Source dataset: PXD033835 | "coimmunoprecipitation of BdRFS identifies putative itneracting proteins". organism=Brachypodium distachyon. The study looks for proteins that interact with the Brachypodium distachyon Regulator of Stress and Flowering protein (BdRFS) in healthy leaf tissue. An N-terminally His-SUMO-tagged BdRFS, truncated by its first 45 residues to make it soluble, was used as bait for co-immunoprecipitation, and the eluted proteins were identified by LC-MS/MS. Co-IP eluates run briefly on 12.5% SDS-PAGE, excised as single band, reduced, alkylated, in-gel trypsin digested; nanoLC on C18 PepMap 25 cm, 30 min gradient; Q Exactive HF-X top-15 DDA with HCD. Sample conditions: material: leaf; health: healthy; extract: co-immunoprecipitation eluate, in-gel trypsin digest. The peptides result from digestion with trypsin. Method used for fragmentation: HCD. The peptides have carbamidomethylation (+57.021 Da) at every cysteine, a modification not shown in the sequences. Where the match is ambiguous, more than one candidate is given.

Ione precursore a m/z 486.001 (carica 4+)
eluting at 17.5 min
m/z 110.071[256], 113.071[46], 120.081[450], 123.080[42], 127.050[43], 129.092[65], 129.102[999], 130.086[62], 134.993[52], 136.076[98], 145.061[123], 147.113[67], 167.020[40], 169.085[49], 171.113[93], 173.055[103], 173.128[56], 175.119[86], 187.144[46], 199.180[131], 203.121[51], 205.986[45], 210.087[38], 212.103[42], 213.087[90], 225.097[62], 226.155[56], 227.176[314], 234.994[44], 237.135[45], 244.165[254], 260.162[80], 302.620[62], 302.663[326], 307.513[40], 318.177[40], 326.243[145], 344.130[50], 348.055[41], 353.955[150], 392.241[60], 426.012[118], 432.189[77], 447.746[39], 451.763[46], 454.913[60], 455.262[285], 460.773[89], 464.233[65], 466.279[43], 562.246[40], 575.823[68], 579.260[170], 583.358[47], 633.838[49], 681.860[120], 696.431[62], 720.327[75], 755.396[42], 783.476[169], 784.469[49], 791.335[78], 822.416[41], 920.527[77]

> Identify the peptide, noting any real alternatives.
DGMKFPDMVHSLKPNPK (near certain)

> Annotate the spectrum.
y1: 147.113
y2: 244.165
y4: 455.262
y5: 583.358
y6: 696.431
y7: 783.476
y7++: 392.241
y8: 920.527
y8++: 460.773
y8+++: 307.513
y10++: 575.823
y12++: 681.860
y12+++: 454.913
y13++: 755.396
b2: 173.055
b4: 432.189
b5: 579.260
b7: 791.335
y1-H2O: 129.102
y1-NH3: 130.086
y2-H2O: 226.155
y8-H2O++: 451.763
a2: 145.061
internal PN: 212.103
internal PD: 213.087
internal HS: 225.097
internal VH: 237.135
internal PDM: 344.130
internal GMKF: 464.233
internal HSLK: 466.279
imm H: 110.071
imm F: 120.081

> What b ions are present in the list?
b2, b4, b5 and b7.

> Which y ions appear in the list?
y1, y2, y4, y5, y6, y7, y8, y10, y12 and y13.